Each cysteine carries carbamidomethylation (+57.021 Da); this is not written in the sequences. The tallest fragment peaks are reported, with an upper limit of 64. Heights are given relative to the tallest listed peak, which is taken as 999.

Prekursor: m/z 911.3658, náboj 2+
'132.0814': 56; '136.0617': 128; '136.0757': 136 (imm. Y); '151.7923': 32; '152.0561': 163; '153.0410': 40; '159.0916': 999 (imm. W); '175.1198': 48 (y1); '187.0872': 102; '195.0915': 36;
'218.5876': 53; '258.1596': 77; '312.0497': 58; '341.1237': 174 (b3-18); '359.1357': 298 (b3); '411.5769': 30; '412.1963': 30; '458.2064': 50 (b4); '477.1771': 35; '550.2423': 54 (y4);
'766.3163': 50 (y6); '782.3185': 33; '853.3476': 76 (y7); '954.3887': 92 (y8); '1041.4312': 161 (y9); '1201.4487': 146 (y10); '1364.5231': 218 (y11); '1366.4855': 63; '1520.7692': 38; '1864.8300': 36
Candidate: GDWVYCSTSSECTNR, probability 99%
Formula: C73H108N22O29S2
Calculated monoisotopic mass: 1820.7094 Da
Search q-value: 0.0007
Observed mass: 1820.717 Da
Residues whose order the peaks leave open: G1-W3, S10-E11, C12-N14

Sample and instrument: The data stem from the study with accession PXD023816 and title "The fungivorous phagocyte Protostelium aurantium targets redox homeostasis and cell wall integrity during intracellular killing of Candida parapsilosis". Organisms in this study: Lodderomyces parapsilosis and Planoprotostelium fungivorum. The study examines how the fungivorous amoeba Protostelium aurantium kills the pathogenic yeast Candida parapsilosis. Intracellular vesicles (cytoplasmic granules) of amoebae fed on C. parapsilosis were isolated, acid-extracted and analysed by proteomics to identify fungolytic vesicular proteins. Sample details: material: amoeba trophozoite cytoplasmic granules; medium: 2 mM phosphate buffer with Candida parapsilosis as food; extract: 2% acetic acid extract of membrane pellet, 10 kDa concentrated. The enzyme used for digestion was trypsin. Spectra were acquired on Q Exactive HF.